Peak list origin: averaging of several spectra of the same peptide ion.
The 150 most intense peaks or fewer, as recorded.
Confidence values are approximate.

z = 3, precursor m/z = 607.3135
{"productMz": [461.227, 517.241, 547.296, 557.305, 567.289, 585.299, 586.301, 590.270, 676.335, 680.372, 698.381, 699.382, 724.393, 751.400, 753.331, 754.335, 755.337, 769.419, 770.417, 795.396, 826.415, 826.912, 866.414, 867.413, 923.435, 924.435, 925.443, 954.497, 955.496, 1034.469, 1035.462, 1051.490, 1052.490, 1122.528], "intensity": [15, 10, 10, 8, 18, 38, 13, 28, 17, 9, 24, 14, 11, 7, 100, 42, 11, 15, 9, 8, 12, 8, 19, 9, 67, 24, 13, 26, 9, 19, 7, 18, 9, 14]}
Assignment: MVGPSLLAQGIYEEGQK (99%)
Modified residues: none; Calculated mass: 1818.9186 Da; Share of listed intensity explained: 91%; Residues whose order the peaks leave open: M1-V2, G3-L6, E14-K17
Peak labels: 461.227: y4 | 517.241: y9-18^2 | 557.305: a6 | 567.289: b6-18 | 585.299: b6 | 586.301: b6 13C | 590.270: y5 | 680.372: b7-18 | 698.381: b7 | 699.382: b7 13C | 751.400: b8-18 | 753.331: y6 | 754.335: y6 13C | 755.337: y6 13C2 | 769.419: b8 | 770.417: b8 13C | 795.396: y15^2 | 866.414: y7 | 867.413: y7 13C | 923.435: y8 | 924.435: y8 13C | 925.443: y8 13C2 | 954.497: b10 | 955.496: b10 13C | 1034.469: y9-17 | 1035.462: y9-17 13C | 1051.490: y9 | 1052.490: y9 13C | 1122.528: y10

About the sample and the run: Sample organism: Zea mays. Precursor fragmentation: CID.